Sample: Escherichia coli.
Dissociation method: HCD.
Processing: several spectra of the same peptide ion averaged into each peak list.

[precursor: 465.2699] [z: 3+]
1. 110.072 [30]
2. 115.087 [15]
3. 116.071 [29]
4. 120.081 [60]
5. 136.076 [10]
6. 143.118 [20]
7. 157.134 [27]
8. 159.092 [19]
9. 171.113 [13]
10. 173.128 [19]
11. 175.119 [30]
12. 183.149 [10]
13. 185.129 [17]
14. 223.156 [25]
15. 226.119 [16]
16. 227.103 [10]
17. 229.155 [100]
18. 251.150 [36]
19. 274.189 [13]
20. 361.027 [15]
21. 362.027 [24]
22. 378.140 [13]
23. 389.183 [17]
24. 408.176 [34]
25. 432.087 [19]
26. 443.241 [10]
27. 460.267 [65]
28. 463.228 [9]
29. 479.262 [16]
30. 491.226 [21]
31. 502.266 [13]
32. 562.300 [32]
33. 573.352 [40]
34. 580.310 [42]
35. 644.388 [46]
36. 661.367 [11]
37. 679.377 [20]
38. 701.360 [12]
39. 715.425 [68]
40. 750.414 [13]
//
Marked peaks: 175.119 y1 +R; 274.189 y2 +V; 460.267 y3 +W; 573.352 y4 +L; 644.388 y5 +A; 715.425 y6 +A; 251.150 b2 +HI; 479.262 b4 +LD; 580.310 b5 +T; 679.377 b6 +V; 750.414 b7 +A; 443.241 y3-NH3; 562.300 b5-H2O; 661.367 b6-H2O; 223.156 a2; 143.118 internal-VA-CO; 157.134 internal-AL-CO; 171.113 internal-VA; 185.129 internal-AL; 110.072 Imm-H; 159.092 Imm-W
Best hit: HILDTVAALWVR, 0.99
Formula: C65H104N18O16 | Calculated mass: 1392.7878 Da | Intensity explained: 57% | Bond coverage: 9 of 11 | Order not fixed by the main ion series: H1-I2, L3-D4